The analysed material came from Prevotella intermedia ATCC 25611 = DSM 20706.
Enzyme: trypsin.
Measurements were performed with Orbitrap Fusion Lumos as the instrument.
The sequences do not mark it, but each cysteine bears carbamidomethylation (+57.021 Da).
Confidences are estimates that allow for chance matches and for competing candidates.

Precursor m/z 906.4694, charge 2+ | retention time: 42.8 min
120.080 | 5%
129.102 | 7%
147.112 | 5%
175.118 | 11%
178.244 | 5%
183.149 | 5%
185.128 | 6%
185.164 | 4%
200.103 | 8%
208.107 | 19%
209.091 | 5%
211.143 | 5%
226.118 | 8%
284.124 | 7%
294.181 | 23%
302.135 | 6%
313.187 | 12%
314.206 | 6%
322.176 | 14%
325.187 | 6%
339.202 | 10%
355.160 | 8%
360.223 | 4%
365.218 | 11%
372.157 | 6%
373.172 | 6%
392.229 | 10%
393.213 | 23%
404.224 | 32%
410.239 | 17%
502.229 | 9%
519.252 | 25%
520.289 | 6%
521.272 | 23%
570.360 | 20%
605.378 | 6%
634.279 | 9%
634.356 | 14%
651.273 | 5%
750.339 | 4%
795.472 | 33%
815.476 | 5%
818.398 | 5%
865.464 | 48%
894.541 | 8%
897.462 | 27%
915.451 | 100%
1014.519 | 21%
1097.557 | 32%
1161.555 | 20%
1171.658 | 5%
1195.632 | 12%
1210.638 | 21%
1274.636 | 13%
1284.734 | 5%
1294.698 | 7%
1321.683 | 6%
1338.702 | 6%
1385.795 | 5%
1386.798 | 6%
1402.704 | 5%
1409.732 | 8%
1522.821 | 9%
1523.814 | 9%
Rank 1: QPLAQIM[Oxidation]VPAIDDTQR (confident)
Molecular formula: C77H130N22O26S
Monoisotopic mass: 1810.9247 Da
Precursor error: -0.3 ppm
Share of listed intensity explained: 66%
Bond coverage: 12 of 15
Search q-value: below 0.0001
Protein match: Isoleucine--tRNA ligase (ileS, A0AAD1BKA8)
Taxon: Prevotella intermedia
Observed mass: 1810.924 Da
Interpreted peaks: y1 175.118; y3 404.224; y4 519.252; y5 634.279; y7 818.398; y8 915.451; y9 1014.519; y10 1161.555; y11 1274.636; y12 1402.704; b2 226.118; b3 339.202; b4 410.239; y4-NH3 502.229; y10-CH4SO 1097.557; y11-CH4SO 1210.638; y12-CH4SO 1338.702; y13-CH4SO 1409.732; y14-CH4SO 1522.821; b2-H2O 208.107; b2-NH3 209.091; b3-NH3 322.176; b4-H2O 392.229; b4-NH3 393.213; b5-H2O 520.289; b5-NH3 521.272; b6-NH3 634.356; precursor-H2O 2+ 897.462; int PL-CO 183.149; int LA 185.128; int AQ 200.103; int PL 211.143; int LAQ 313.187; y14-CH4SO iso1 1523.814
Likely interfering peptide: ETAAFVGEDVPGAPLNVK, 2+, precursor 907.47. Ions: y1 147.112; b3 302.135; y3 360.223; b4 373.172; y5 570.360; y8 795.472; y9 894.541; y12 1195.632; y13 1294.698